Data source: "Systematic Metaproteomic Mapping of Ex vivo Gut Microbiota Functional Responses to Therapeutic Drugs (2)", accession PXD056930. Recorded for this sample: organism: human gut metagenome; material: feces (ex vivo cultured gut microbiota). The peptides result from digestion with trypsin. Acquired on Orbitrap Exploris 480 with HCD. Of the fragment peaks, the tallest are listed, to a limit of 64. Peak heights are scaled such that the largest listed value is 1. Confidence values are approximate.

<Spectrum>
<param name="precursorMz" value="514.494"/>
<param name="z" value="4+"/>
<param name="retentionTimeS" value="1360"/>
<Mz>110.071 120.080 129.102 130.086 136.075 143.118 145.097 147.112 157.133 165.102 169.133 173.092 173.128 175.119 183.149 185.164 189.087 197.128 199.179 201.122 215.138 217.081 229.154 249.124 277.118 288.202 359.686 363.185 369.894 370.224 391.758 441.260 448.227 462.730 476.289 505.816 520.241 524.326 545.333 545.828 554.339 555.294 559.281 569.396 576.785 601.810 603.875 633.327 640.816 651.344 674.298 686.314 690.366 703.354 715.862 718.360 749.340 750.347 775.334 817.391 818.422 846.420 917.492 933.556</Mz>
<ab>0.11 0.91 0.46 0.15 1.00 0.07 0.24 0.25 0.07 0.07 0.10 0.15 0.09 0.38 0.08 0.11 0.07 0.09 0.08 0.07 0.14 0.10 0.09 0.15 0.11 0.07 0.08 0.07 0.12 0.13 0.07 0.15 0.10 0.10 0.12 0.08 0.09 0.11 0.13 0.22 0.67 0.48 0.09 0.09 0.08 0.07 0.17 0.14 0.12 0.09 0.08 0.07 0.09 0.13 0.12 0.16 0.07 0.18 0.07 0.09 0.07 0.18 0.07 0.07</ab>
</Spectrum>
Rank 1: YRQPDDPC[Carbamidomethyl]RLEYVSEK
Chance of being right: 0.90
Modifications: carbamidomethylation on C8; Theoretical neutral mass: 2053.9527 Da; Share of listed intensity explained: 23%; Cleavages seen: 4 of 15; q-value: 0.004; Observed mass: 2053.947 Da; Order not fixed by the main ion series: Y1-Q3, P4-D6, P7-V13, S14-E15
Peak labels: {"y(1)-H2O+": 129.10, "y(1)-NH3+": 130.09, "Imm-Y": 136.08, "y(1)+": 147.11, "y(3)-H2O++": 173.09, "y(3)+": 363.19, "b(3)+": 448.23, "y(10)++": 640.82, "b(6)+": 775.33}